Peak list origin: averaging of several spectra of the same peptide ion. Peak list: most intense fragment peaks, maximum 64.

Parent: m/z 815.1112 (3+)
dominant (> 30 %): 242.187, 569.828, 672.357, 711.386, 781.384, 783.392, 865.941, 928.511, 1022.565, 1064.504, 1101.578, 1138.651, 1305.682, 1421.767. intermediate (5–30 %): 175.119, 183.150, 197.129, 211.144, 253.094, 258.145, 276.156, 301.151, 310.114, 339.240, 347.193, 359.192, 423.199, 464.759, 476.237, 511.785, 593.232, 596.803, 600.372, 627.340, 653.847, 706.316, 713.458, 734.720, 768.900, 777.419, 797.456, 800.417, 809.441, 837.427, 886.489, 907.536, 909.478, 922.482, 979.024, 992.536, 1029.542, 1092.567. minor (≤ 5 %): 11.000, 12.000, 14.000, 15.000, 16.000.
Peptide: LKGSTLLGHDPADPLKQPVEAEK
Assignment confidence: very high
Mods: none; Calculated mass: 2442.3118 Da; Matched intensity: 84%; Bond coverage: 17 of 22; Protein's organism: Escherichia coli; Stretches of unproven order: G3-S4, P11-A12, P14-L15, P18-V19, E22-K23
Fragment annotation: 183.150 [int(PL-CO)]; 197.129 [int(PV)]; 211.144 [int(PL)]; 242.187 [b(2)]; 253.094 [int(HD)]; 258.145 [y(2)-H2O]; 276.156 [y(2)]; 310.114 [int(GHD)]; 339.240 [int(PLK)]; 347.193 [y(3)]; 359.192 [int(GSTL)]; 423.199 [int(LGHD)]; 464.759 [y(8)^2]; 476.237 [y(4)]; 511.785 [b(10)^2]; 569.828 [y(10)^2]; 600.372 [b(6)]; 627.340 [y(11)^2]; 672.357 [y(6)]; 711.386 [y(13)^2]; 713.458 [b(7)]; 734.720 [y(21)^3]; 768.900 [y(14)^2]; 777.419 [y(22)^3]; 783.392 [y(7)-NH3]; 800.417 [y(7)]; 809.441 [parent-NH3^3]; 837.427 [y(15)^2]; 865.941 [y(16)^2]; 886.489 [b(17)^2]; 907.536 [b(9)]; 922.482 [y(17)^2]; 928.511 [y(8)]; 979.024 [y(18)^2]; 1022.565 [b(10)]; 1029.542 [y(19)^2]; 1092.567 [y(21)-H2O^2]; 1101.578 [y(21)^2]; 1138.651 [y(10)]; 1305.682 [b(13)]; 1421.767 [y(13)]

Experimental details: Organism(s): Escherichia coli. The method of fragmentation was HCD.